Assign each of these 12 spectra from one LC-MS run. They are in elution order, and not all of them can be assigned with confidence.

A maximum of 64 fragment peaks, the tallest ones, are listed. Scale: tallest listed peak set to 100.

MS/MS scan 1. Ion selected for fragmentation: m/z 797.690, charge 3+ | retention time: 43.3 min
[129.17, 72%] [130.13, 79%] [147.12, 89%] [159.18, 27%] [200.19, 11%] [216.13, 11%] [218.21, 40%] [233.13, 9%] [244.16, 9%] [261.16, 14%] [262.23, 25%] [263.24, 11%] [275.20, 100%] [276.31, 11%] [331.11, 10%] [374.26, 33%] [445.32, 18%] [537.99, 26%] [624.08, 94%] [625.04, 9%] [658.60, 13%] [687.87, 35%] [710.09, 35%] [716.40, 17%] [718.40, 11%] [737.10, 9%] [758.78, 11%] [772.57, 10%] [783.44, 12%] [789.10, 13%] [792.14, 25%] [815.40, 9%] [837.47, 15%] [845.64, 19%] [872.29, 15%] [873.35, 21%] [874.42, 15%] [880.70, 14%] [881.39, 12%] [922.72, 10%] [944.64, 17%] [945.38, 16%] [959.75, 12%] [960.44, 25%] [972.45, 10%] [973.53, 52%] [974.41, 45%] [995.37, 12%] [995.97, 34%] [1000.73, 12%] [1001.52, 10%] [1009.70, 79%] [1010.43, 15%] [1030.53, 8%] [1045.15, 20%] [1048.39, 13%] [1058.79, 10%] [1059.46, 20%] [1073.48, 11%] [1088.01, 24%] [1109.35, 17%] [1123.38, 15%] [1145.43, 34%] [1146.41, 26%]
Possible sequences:
1) TNDQQDRDGN(+0.98)GDRAESWAVGAK, probable, 85%
2) something unlisted, unlikely, 15%
Formula: C95H147N33O40
Peak annotations: 129.17 -> y1-18, 130.13 -> y1-17, 147.12 -> y1, 159.18 -> Imm-W, 200.19 -> y2-18, 216.13 -> b2, 218.21 -> y2, 275.20 -> y3, 331.11 -> b3, 374.26 -> y4, 445.32 -> y5, 537.99 -> y10^2, 624.08 -> y12^2, 687.87 -> y19^3, 710.09 -> y14^2, 718.40 -> y7, 837.47 -> b15^2, 845.64 -> y16^2, 945.38 -> a8, 973.53 -> b8, 1009.70 -> b18^2, 1030.53 -> b9, 1145.43 -> b10, 1146.41 -> b10 isotope

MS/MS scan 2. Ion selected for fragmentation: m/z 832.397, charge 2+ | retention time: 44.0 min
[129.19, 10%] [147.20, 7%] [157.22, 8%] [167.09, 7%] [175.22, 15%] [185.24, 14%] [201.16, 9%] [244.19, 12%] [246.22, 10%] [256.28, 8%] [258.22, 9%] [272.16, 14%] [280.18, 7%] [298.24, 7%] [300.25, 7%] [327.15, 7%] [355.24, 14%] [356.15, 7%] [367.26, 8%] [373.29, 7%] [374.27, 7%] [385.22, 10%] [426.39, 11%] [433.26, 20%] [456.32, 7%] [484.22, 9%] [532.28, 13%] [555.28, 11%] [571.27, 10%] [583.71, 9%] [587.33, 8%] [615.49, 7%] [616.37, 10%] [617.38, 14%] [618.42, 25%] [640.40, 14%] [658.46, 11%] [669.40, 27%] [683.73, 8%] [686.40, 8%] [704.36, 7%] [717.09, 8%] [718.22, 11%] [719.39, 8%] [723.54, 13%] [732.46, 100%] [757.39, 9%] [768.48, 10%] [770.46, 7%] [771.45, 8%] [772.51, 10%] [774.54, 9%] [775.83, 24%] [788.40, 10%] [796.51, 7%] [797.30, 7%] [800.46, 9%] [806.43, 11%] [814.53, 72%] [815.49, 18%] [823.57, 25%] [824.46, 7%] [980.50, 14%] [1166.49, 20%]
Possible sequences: no reliable match

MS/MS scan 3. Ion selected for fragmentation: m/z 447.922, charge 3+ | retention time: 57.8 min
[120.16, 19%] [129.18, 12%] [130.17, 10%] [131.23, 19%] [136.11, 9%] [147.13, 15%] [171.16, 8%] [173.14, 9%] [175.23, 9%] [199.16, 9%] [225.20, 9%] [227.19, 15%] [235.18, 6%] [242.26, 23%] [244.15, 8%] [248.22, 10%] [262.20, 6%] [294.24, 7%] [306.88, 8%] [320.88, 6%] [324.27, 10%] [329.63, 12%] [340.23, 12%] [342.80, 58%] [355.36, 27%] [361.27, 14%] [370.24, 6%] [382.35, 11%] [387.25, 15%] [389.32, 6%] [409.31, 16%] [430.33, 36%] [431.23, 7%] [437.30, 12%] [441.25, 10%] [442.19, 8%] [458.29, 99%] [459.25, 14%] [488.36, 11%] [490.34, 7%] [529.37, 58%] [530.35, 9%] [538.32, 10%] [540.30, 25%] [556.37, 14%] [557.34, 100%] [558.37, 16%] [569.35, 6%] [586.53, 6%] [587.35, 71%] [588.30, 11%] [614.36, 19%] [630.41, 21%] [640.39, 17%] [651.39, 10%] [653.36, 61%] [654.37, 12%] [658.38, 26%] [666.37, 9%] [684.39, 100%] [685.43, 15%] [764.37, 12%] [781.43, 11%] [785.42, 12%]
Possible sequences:
1) (+26.02)-RGFAVTPPELTK, probable, 85%
2) something unlisted, unlikely, 15%
Peak annotations: 120.16 -> Imm-F, 147.13 -> y1, 248.22 -> y2, 294.24 -> y5^2, 320.88 -> b6-18^2, 329.63 -> b6^2, 342.80 -> y6^2, 361.27 -> y3, 370.24 -> b3-17, 387.25 -> b3, 441.25 -> b4-17, 458.29 -> b4, 459.25 -> b4 isotope, 490.34 -> y4, 529.37 -> a5, 540.30 -> b5-17, 557.34 -> b5, 558.37 -> b5 isotope, 569.35 -> y5-18, 587.35 -> y5, 588.30 -> y5 isotope, 640.39 -> b6-18, 658.38 -> b6, 684.39 -> y6, 685.43 -> y6 isotope, 785.42 -> y7

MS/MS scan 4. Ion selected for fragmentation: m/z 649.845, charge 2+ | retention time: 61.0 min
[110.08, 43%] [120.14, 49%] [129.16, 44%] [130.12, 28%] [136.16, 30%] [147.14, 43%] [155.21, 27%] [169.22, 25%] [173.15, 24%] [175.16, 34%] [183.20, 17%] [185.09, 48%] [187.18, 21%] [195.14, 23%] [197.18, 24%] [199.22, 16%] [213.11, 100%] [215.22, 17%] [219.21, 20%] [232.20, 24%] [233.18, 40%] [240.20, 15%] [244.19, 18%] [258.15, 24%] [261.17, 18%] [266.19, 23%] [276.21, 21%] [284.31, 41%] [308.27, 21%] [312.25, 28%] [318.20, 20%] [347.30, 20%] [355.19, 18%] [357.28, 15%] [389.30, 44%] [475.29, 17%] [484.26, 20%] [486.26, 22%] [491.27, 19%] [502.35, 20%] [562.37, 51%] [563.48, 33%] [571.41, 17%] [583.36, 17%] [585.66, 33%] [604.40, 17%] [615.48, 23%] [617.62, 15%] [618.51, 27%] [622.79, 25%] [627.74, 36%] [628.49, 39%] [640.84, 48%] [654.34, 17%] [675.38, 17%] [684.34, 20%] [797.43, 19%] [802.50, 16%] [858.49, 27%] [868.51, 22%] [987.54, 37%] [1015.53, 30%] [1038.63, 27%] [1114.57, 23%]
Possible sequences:
1) (+26.02)-EGVEDQLILEK, probable, 85%
2) something unlisted, unlikely, 15%
Peak annotations: 129.16 -> y1-18, 147.14 -> y1, 185.09 -> a2, 195.14 -> b2-18, 213.11 -> b2, 258.15 -> y2-18, 276.21 -> y2, 284.31 -> a3, 308.27 -> y5^2, 312.25 -> b3, 389.30 -> y3, 502.35 -> y4, 615.48 -> y5, 640.84 -> precursor-18^2, 684.34 -> b6, 797.43 -> b7, 858.49 -> y7, 987.54 -> y8

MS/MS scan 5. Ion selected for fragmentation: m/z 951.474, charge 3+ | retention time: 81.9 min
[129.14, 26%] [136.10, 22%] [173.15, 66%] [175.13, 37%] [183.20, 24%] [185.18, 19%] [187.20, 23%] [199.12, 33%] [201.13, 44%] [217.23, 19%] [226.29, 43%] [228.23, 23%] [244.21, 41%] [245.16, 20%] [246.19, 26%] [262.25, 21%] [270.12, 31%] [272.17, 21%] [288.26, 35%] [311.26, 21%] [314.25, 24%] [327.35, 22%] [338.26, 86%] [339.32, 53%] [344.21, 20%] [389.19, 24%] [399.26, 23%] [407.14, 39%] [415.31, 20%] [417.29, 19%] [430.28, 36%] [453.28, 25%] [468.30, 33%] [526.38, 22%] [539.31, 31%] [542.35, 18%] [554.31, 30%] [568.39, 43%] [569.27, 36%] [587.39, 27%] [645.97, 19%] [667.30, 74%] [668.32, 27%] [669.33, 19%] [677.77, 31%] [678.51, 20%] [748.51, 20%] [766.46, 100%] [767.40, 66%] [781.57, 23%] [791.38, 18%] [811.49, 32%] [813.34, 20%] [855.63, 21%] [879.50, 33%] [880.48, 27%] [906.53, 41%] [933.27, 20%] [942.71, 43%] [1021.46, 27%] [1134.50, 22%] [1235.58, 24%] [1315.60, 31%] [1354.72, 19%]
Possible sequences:
1) SLSEPGALEAAAETGLPVSLM(+15.99)HMQGNPK as its M+1 isotope, likely, 80%
2) SLSEPGALEAAAETGLPVSLMHM(+15.99)QGNPK as its M+1 isotope, unlikely, 10%
Peak annotations under the best match: 129.14 -> y1-18, 173.15 -> a2, 183.20 -> b2-18, 201.13 -> b2, 226.29 -> y2-18, 244.21 -> y2, 270.12 -> b3-18, 272.17 -> y5^2, 288.26 -> b3, 389.19 -> a4, 399.26 -> b4-18, 415.31 -> y4, 417.29 -> b4, 526.38 -> y5-17, 811.49 -> y7, 813.34 -> y15^2, 855.63 -> y25^3, 1021.46 -> b21^2, 1354.72 -> y12

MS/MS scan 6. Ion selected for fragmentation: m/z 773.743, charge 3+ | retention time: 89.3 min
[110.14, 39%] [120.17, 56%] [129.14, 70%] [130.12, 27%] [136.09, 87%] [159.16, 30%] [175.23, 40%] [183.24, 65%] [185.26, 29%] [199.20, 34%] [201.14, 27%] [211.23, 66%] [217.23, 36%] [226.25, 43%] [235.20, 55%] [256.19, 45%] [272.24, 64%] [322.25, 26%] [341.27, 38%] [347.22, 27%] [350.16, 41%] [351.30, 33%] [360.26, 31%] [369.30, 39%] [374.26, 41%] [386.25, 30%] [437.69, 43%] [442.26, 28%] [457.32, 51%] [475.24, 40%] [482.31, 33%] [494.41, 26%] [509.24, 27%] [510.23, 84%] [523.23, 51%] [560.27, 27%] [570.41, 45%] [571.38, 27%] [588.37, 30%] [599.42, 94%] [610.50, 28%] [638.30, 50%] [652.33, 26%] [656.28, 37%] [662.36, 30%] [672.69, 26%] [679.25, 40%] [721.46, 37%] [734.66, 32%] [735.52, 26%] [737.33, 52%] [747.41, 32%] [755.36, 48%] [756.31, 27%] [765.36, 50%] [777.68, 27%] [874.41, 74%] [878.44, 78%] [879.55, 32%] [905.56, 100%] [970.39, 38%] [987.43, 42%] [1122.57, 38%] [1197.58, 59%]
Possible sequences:
1) KAFYPGTLPFPLLHVDTGW(+31.99)K, likely, 80%
2) something unlisted, unlikely, 20%
Peak annotations: 110.14 -> Imm-H, 120.17 -> Imm-F, 136.09 -> Imm-Y, 183.24 -> y2^2, 347.22 -> b3, 369.30 -> y6^2, 494.41 -> y8^2, 510.23 -> b4, 523.23 -> y4, 599.42 -> y10^2, 610.50 -> b11^2, 638.30 -> y5, 652.33 -> b18^3 or y17-18^3, 672.69 -> y11^2, 721.46 -> y12^2, 737.33 -> y6, 765.36 -> b7, 777.68 -> y13^2, 874.41 -> y7, 878.44 -> b8, 879.55 -> b8 isotope, 905.56 -> y16^2, 987.43 -> y8, 1122.57 -> b10, 1197.58 -> y10

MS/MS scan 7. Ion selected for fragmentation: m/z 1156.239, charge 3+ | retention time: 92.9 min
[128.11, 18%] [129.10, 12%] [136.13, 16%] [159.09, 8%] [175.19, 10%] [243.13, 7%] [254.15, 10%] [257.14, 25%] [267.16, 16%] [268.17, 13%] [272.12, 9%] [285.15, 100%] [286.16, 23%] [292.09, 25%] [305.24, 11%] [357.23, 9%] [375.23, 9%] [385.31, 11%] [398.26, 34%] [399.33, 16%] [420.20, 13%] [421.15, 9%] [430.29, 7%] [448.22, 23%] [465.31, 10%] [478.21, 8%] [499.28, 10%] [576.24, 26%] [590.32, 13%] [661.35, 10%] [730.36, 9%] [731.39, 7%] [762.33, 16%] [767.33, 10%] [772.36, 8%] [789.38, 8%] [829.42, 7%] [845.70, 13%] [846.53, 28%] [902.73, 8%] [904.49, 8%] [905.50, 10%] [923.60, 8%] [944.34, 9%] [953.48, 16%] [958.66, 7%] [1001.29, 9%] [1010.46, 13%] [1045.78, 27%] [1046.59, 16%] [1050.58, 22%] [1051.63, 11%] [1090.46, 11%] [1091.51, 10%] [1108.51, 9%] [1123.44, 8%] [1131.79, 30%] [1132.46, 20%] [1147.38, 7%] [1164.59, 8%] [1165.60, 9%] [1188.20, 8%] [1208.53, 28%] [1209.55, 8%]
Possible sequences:
1) (+43.01)-LEYQWTNNIGDANTIGTRPDNGLLSVGVSYR, unlikely, 35%
2) something unlisted, likely, 65%
Peak annotations: 136.13 -> Imm-Y, 159.09 -> Imm-W, 175.19 -> y1, 767.33 -> y7, 902.73 -> y17^2, 953.48 -> y18^2, 1010.46 -> y19^2, 1045.78 -> y20^2, 1050.58 -> y10, 1051.63 -> y10 isotope, 1131.79 -> y22^2, 1164.59 -> y11, 1188.20 -> y23^2

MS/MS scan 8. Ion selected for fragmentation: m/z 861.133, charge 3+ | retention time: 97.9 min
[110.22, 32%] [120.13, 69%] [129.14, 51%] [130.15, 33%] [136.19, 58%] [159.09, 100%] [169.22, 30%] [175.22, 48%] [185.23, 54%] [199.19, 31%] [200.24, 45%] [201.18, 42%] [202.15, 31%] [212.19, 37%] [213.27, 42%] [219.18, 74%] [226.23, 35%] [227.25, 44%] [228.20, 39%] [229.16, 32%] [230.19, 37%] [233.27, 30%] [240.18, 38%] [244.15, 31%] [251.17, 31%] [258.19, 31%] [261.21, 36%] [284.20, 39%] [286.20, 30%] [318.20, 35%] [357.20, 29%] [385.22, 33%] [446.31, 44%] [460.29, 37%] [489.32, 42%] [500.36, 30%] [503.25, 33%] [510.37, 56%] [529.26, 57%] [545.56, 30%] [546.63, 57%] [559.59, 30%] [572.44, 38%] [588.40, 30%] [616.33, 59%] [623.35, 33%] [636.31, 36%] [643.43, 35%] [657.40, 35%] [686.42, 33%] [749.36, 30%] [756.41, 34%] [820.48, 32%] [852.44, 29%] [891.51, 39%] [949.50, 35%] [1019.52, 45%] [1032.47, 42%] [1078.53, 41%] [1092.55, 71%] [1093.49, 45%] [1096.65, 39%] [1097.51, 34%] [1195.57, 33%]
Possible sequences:
1) LHLLDNGQQVLAWPGTTLYALEK as its M+1 isotope, probable, 90%
Formula: C119H186N30O34
Peak annotations: 110.22 -> Imm-H, 129.14 -> y1-18, 136.19 -> Imm-Y, 159.09 -> Imm-W, 233.27 -> b2-18, 251.17 -> b2, 446.31 -> b8^2, 460.29 -> y4, 510.37 -> b9^2, 616.33 -> b11^2, 623.35 -> y5, 891.51 -> b8, 1019.52 -> b9, 1092.55 -> y10, 1093.49 -> y10 isotope, 1096.65 -> b20^2

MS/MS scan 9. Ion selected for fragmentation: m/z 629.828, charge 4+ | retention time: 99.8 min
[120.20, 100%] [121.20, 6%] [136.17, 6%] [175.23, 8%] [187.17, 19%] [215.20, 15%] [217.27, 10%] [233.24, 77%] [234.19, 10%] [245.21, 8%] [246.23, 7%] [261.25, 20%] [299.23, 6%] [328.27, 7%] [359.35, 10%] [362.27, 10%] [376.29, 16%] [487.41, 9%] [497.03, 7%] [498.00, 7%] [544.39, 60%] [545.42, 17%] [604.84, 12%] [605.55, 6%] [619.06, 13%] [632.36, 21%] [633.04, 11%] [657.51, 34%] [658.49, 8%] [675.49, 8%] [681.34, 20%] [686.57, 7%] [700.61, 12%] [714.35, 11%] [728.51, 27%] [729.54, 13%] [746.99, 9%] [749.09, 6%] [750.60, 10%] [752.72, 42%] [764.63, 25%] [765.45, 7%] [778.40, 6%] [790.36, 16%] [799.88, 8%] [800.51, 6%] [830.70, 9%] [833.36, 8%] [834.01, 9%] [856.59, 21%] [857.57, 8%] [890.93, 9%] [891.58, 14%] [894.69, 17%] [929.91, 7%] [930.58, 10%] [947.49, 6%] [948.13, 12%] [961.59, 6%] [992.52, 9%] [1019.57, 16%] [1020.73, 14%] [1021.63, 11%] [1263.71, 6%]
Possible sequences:
1) FLDVFIDHAGHPFYQALGQLAR as its M+1 isotope, confident, 99%
Formula: C119H171N31O30
Peak annotations: 120.20 -> Imm-F, 136.17 -> Imm-Y, 175.23 -> y1, 233.24 -> a2, 261.25 -> b2, 359.35 -> y3, 376.29 -> b3, 487.41 -> y4, 544.39 -> y5, 545.42 -> y5 isotope, 632.36 -> y11^2 or y17^3, 657.51 -> y6, 658.49 -> y6 isotope, 675.49 -> b12^2, 681.34 -> y18^3, 728.51 -> y7, 749.09 -> b13^2, 752.72 -> y20^3, 790.36 -> y21^3, 830.70 -> b14^2, 833.36 -> y15^2, 856.59 -> y8, 857.57 -> y8 isotope, 890.93 -> y16^2, 894.69 -> b15^2, 929.91 -> b16^2, 947.49 -> y17^2, 1019.57 -> y9, 1263.71 -> y11

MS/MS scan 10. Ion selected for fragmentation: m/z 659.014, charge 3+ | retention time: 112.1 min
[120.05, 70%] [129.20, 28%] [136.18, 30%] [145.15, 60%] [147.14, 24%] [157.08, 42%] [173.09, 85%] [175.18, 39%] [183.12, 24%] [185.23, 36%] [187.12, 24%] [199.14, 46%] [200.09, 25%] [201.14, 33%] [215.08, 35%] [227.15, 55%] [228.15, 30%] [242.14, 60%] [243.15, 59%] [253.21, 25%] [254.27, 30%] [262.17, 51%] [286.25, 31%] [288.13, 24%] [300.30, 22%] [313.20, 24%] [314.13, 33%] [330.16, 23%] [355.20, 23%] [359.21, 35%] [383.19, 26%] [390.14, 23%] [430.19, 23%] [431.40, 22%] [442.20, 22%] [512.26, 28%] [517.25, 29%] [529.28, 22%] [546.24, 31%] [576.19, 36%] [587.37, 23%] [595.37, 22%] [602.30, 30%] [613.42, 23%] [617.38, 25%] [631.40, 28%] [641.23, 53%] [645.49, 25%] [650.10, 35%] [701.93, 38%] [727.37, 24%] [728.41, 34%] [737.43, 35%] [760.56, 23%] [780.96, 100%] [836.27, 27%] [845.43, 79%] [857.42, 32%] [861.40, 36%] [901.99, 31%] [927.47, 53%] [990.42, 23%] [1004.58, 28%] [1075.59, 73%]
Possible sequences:
1) TAIESALN(+0.98)ALETALKGEDK, probable, 95%
Formula: C84H143N21O33
Peak annotations: 145.15 -> a2, 147.14 -> y1, 173.09 -> b2, 262.17 -> y2, 286.25 -> b3, 430.19 -> y4-18, 576.19 -> y5, 645.49 -> y12^2, 701.93 -> y13^2, 737.43 -> y14^2, 760.56 -> y7, 780.96 -> y15^2, 845.43 -> y16^2, 857.42 -> b17^2, 861.40 -> y8, 901.99 -> y17^2, 990.42 -> y9

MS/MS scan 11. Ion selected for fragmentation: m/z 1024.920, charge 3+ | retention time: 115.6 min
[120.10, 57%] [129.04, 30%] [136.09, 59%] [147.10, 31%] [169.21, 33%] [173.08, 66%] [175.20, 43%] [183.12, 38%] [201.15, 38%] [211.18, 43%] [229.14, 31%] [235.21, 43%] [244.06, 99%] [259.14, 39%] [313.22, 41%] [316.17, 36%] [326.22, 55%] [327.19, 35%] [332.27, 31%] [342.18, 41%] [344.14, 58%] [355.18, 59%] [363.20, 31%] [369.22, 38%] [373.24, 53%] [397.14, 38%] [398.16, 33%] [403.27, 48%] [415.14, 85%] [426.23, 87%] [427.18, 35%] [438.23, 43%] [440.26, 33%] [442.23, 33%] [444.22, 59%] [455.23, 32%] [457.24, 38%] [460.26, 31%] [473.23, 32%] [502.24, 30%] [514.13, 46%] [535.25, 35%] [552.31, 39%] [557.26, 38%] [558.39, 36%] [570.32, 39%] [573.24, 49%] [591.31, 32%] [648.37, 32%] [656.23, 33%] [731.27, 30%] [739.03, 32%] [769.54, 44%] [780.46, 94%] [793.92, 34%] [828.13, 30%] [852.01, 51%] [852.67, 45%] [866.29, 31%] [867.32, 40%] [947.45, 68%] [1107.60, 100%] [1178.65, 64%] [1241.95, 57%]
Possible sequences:
1) TAAFSLPLLNNLDPELK(+57.02)APQILVLAPTR, likely, 70%
2) something unlisted, unlikely, 30%
Peak annotations: 120.10 -> Imm-F, 173.08 -> b2, 175.20 -> y1, 244.06 -> b3, 373.24 -> y3, 444.22 -> y4, 557.26 -> y5, 591.31 -> b6, 656.23 -> y6, 769.54 -> y7, 852.01 -> y15^2, 1107.60 -> y10, 1178.65 -> y11, 1241.95 -> y22^2

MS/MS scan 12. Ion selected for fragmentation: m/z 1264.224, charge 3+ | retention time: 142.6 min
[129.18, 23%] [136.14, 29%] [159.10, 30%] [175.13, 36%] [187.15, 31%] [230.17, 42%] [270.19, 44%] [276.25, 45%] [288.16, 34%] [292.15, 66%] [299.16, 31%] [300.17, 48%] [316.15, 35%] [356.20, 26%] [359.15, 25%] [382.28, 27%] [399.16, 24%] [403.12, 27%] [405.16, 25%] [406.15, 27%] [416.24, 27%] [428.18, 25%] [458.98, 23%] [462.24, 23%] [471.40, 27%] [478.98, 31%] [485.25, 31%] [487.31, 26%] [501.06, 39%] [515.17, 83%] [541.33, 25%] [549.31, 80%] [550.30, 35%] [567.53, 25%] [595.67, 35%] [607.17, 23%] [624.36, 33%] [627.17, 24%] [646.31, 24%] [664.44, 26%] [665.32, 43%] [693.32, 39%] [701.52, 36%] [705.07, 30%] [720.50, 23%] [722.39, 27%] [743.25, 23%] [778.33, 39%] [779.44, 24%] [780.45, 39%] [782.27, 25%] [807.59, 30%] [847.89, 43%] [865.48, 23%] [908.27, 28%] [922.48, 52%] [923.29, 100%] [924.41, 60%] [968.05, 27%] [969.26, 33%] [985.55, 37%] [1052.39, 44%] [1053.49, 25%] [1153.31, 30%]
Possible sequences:
1) GETQVNDQLTGYGQWEYQIQGNQTEGSN(+0.98)DSWTR, unlikely, 30%
2) GETQVNDQLTGYGQWEYQIQGNQTEGSNDSWTR as its M+1 isotope, unlikely, 10%
3) something unlisted, possible, 60%
Peak annotations under the best match: 136.14 -> Imm-Y, 159.10 -> Imm-W, 175.13 -> y1, 187.15 -> b2, 276.25 -> y2, 288.16 -> b3, 399.16 -> b4-17, 416.24 -> b4, 462.24 -> y3, 487.31 -> a5, 515.17 -> b5, 549.31 -> y4, 550.30 -> y4 isotope, 646.31 -> y5-18, 664.44 -> y5, 923.29 -> y8, 924.41 -> y8 isotope, 985.55 -> b9 or b17^2, 1052.39 -> y9, 1053.49 -> y9 isotope, 1153.31 -> y10

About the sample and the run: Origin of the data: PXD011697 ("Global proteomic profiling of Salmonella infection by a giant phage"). The sample under study is from Salmonella phage SPN3US. Sample conditions: material: cells; medium: M9CA medium with glucose. The digesting enzyme was trypsin. Data were collected on Orbitrap Fusion Lumos. MS2 resolution: low (0.5 m/z tolerance).